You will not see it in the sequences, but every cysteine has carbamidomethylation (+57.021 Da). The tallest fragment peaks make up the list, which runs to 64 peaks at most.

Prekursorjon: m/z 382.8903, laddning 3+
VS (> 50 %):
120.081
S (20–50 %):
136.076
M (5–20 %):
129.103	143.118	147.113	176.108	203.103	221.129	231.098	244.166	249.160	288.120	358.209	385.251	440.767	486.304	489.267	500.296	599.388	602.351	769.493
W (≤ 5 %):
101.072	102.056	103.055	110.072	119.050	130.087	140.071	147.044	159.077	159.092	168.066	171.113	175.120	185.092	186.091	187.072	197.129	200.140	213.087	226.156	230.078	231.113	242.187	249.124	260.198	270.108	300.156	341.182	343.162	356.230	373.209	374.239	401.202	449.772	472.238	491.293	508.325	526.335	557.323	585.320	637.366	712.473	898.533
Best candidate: FTEGILKNPK
Conf.: 0.99
Runners-up: -
Modified residues: none; Theoretical neutral mass: 1145.6445 Da; Precursor error: +4.0 ppm; Residues the ladder does not order: none
Peak assignments: E immonium at 102.056; F immonium at 120.081; y1-H2O at 129.103; y1-NH3 at 130.087; int GI-CO at 143.118; y1 at 147.113; int EG-CO at 159.077; int GI at 171.113; int EG at 187.072; int TE-CO at 203.103; int TE-H2O at 213.087; a2 at 221.129; y2-H2O at 226.156; int TE at 231.098; b2-H2O at 231.113; int LK at 242.187; y2 at 244.166; b2 at 249.124; int TEG-H2O at 270.108; int TEG at 288.120; int EGI at 300.156; y3-NH3 at 341.182; int LKN at 356.230; y3 at 358.209; y7^2 at 385.251; int TEGI at 401.202; y8-H2O^2 at 440.767; y8^2 at 449.772; y4 at 486.304; y9-H2O^2 at 491.293; y9^2 at 500.296; y5 at 599.388; y6 at 712.473; y7 at 769.493; y8 at 898.533

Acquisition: Taxon: Actinia fragacea. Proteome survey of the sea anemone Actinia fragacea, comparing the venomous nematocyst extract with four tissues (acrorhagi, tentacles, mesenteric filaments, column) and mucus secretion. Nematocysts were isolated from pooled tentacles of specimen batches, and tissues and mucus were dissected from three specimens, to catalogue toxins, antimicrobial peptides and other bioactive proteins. Recorded for this sample: extract: SDT buffer protein extract, trypsin digest. Proteins were digested with trypsin. Mass spectrometer Q Exactive HF, fragmentation HCD.